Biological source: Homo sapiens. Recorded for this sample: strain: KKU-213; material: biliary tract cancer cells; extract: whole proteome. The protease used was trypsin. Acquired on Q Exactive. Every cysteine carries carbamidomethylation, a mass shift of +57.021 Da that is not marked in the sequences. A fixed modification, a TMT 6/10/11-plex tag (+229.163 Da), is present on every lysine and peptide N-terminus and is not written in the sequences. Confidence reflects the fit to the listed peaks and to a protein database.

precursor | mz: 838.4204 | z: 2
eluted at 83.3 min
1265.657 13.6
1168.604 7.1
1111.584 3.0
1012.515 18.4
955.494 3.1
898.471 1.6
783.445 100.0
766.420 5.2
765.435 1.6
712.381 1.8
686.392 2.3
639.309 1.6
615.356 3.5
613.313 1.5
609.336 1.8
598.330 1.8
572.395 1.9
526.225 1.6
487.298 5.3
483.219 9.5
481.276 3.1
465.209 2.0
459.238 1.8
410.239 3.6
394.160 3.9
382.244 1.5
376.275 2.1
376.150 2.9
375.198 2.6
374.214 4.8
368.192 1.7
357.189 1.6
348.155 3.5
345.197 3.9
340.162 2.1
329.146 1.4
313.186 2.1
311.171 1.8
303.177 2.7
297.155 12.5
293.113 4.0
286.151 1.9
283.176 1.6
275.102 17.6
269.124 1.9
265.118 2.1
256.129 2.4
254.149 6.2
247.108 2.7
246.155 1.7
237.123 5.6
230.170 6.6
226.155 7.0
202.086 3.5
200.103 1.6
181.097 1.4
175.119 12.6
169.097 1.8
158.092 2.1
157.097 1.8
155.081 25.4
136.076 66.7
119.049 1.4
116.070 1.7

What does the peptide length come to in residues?
14 residues.

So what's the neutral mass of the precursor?
Neutral mass: 1674.826 Da; formula: (m/z − 1.00728) × 2.

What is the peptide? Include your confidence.
T(ph)PGVGGDPAQLAQR
Probability: 99%

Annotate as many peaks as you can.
{"155.081": "int. PG", "157.097": "int. GV", "158.092": "y1-NH3", "169.097": "int. PA", "175.119": "y1", "200.103": "int. AQ", "230.170": "cleaved tag", "254.149": "int. PGV", "286.151": "y2-NH3", "297.155": "int. PAQ", "303.177": "y2", "311.171": "int. PGVG", "313.186": "int. AQL", "329.146": "int. VGGD", "357.189": "y3-NH3", "368.192": "int. PGVGG", "374.214": "y3", "410.239": "int. PAQL", "481.276": "int. PAQLA", "483.219": "int. PGVGGD", "487.298": "y4", "598.330": "y5-NH3", "609.336": "int. PAQLAQ", "615.356": "y5", "686.392": "y6", "766.420": "y7-NH3", "783.445": "y7", "898.471": "y8", "955.494": "y9", "1012.515": "y10", "1111.584": "y11", "1168.604": "y12", "1265.657": "y13"}